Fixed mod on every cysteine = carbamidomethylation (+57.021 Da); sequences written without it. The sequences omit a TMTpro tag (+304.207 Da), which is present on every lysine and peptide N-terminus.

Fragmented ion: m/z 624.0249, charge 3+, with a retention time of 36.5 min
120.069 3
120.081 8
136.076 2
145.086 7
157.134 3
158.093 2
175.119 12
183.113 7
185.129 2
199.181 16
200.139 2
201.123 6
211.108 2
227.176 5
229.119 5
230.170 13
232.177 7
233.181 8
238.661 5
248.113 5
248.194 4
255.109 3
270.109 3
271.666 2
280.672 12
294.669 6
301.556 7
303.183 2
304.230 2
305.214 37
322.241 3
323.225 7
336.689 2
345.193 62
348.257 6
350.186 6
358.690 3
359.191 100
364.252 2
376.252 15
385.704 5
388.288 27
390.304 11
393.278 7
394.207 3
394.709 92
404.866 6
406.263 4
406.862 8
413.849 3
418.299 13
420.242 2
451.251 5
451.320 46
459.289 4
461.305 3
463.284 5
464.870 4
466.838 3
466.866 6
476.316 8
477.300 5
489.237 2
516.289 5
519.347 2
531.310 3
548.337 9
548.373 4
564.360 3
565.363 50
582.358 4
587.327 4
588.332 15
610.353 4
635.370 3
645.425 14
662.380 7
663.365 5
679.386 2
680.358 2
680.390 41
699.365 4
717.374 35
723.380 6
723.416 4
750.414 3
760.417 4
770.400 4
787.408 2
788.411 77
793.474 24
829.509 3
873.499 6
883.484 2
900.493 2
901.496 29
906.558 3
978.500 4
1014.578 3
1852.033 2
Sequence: GEPEALYAAVNK (98%)
PTMs: only the fixed ones
Formula: C72[13C]14H138N16[15N]4O25
Calculated monoisotopic mass: 1869.0493 Da
Error: +1.9 ppm
Protein's organism: Rattus norvegicus
Precursor neutral mass: 1869.053 Da
Identified fragments: imm(Y) = 136.076; cleaved tag = 305.214; y1 = 451.320; a2 = 463.284; y2-NH3 = 548.337; y2 = 565.363; b3 = 588.332; b4-H2O = 699.365; b4 = 717.374; a5 = 760.417; b5-H2O = 770.400; b5 = 788.411; a6 = 873.499; b6-H2O = 883.484; b6 = 901.496

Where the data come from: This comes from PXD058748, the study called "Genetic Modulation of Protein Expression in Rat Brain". Source organism: Rattus norvegicus. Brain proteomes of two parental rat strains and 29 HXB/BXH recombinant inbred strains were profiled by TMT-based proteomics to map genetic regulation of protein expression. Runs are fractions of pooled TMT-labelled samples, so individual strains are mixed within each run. Experimental condition: material: whole brain. The enzyme used for digestion was trypsin. Setup: Orbitrap Fusion, HCD.